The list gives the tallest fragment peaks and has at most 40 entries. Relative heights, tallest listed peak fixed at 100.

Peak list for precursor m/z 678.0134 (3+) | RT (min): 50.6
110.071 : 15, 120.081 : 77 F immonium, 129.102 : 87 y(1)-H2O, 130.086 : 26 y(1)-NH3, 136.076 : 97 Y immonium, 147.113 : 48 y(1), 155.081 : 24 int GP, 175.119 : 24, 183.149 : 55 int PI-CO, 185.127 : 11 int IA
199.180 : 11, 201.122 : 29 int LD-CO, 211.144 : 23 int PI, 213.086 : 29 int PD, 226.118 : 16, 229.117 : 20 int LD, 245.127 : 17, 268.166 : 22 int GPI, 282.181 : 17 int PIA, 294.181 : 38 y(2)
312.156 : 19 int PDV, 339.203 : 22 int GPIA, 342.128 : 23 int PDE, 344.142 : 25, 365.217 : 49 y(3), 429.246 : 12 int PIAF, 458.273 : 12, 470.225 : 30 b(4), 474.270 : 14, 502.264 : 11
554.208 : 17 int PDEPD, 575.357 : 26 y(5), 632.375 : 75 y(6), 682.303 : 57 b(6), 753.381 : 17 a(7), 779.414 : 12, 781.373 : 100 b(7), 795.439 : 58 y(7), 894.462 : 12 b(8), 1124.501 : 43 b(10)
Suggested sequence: KPDEPDVLDDLYGPIAFK, firm, 99%
Mods: none | Molecular formula: C94H142N20O30 | Calculated monoisotopic mass: 2031.0201 Da | Precursor mass error: -0.8 ppm | Explained intensity: 88% | Order taken from the database: K1-E4, P5-D6, P14-I15

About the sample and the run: Fragmentation by HCD. The sample consists of synthetic peptides.